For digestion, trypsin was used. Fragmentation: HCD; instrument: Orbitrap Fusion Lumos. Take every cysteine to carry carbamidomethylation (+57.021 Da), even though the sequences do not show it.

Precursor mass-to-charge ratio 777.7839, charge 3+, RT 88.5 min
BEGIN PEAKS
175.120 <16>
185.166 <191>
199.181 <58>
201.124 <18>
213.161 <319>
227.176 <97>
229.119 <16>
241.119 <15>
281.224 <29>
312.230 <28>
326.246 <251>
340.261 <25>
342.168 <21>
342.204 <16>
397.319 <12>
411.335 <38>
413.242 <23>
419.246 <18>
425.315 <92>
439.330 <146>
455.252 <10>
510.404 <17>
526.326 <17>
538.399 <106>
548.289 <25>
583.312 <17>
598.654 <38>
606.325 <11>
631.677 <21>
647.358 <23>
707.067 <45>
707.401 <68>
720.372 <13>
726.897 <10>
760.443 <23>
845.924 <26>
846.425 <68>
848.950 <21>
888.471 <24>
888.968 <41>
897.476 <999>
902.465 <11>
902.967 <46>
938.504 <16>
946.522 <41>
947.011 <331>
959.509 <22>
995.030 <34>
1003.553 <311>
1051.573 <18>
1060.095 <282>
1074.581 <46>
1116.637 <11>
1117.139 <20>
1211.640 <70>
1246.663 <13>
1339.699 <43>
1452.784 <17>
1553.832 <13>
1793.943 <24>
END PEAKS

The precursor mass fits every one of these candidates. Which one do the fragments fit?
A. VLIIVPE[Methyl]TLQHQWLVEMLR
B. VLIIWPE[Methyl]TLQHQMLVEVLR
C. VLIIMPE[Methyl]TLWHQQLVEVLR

VLIIVPE[Methyl]TLQHQWLVEMLR, choice A. b and y ions matched: 24 for A, 8 for B and 8 for C.

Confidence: high
Peak identities: 897.476 y14^2+, 947.011 y15^2+, 213.161 b2, 1003.553 y16^2+, 1060.095 y17^2+, 326.246 b3, 185.166 a2, 439.330 b4, 538.399 b5, 227.176 internal-LI, 1211.640 y9, 707.401 y17^3+ isotope, 199.181 internal-LI-CO, 1074.581 y8, 707.067 y17^3+, 1339.699 y10, 888.968 y14-NH3^2+, 946.522 y7, 411.335 a4, 340.261 internal-LII, 548.289 y4, 888.471 y14-H2O^2+, 1793.943 y14, 647.358 y5, 760.443 y6, 342.168 internal-PE[Methyl]T, 848.950 y13^2+, 1117.139 y18^2+ isotope, 1051.573 y17-NH3^2+, 419.246 y3, 201.124 internal-VE-CO, 510.404 a5, 583.312 internal-PE[Methyl]TLQ, 1452.784 y11, 342.204 internal-LVE, 938.504 y15-NH3^2+, 175.120 y1, 229.119 internal-VE, 241.119 internal-PE[Methyl], 1553.832 y12, 720.372 internal-PE[Methyl]TLQH, 1116.637 y18^2+, 606.325 y9^2+, 726.897 y11^2+, 455.252 internal-PE[Methyl]TL